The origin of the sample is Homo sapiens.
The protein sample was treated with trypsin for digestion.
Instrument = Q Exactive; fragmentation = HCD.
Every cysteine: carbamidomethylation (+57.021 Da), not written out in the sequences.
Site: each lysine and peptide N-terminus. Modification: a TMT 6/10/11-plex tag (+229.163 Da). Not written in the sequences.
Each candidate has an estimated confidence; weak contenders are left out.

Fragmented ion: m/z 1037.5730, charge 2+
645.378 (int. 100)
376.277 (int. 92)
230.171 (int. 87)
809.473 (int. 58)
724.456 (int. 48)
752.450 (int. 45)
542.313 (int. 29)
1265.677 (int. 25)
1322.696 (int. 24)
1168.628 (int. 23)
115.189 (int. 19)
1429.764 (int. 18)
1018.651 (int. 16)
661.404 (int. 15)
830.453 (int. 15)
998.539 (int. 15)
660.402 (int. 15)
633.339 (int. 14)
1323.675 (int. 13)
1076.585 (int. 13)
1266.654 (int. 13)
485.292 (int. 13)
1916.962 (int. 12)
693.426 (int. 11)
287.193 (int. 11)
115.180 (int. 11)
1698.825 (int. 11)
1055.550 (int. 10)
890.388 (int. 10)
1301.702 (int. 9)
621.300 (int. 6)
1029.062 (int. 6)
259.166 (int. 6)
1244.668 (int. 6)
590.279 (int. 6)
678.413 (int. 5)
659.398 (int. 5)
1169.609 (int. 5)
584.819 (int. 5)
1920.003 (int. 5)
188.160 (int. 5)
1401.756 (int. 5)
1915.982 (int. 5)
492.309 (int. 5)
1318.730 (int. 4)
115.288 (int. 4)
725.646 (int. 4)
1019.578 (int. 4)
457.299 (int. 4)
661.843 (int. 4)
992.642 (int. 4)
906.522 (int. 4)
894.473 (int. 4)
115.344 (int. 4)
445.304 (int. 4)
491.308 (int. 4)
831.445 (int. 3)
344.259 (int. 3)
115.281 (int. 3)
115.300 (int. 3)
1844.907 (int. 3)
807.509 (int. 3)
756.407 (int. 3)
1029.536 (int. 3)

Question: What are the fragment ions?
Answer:
376.28: y(1)
491.31: y(2)
645.38: y(4)
830.45: y(6)
998.54: y(8)
1055.55: y(9)
1168.63: y(10)
584.82: y(10)^2+
1265.68: y(11)
633.34: y(11)^2+
1322.70: y(12)
661.84: y(12)^2+
894.47: y(17)^2+
287.19: b(1)
485.29: b(3)
542.31: b(4)
752.45: b(6)
809.47: b(7)
906.52: b(8)
1019.58: b(9)
1076.59: b(10)
1244.67: b(12)
1301.70: b(13)
1429.76: b(14)
756.41: y(5)-17
457.30: a(3)
724.46: a(6)
1029.06: parent-17^2+
230.17: whole tag

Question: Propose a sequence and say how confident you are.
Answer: GPTGPIGPP(ox)GPAGQPGDK
Posterior probability: 90%

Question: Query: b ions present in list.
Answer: b1, b3, b4, b6, b7, b8, b9, b10, b12, b13 and b14.

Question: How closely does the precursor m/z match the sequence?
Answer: The theoretical m/z is 1037.5703, which gives an error of +2.6 ppm.

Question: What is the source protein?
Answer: Collagen alpha-1(III) chain (COL3A1, P02461), residues 762 to 779.